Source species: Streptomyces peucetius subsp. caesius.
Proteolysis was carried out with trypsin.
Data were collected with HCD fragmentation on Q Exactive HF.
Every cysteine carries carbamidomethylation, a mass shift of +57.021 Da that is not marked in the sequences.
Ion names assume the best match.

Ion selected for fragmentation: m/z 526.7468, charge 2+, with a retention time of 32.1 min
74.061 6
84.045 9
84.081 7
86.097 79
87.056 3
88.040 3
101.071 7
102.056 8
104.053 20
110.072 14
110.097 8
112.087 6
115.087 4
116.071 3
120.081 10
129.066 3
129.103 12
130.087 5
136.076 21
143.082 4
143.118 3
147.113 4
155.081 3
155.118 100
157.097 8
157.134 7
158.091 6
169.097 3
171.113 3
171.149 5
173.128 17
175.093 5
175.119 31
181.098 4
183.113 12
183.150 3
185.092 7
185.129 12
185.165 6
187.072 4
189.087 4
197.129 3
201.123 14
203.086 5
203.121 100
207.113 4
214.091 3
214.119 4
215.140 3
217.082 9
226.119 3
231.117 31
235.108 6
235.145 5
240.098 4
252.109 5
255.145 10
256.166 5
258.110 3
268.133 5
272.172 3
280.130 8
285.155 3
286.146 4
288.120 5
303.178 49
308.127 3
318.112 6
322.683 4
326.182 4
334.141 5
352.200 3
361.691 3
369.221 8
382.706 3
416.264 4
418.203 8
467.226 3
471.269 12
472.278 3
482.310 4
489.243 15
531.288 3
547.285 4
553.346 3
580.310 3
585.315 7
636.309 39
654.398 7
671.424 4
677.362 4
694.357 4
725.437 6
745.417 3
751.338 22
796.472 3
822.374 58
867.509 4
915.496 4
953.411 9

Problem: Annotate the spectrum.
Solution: immonium D at 88.040, immonium M at 104.053, immonium R-NH3 at 112.087, immonium F at 120.081, y1-NH3 at 158.091, y1 at 175.119, a2 at 203.121, b2 at 231.117, y3 at 303.178, int(MAD) at 318.112, int(ADF) at 334.141, y4 at 418.203, y5 at 489.243, y6 at 636.309, y7 at 751.338, y8 at 822.374, y9 at 953.411

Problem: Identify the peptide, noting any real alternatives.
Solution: VMADFADGAR
How sure: high

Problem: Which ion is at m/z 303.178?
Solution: m/z 303.178 is labelled y3, which refers to the last 3 residues (GAR), charge 1+.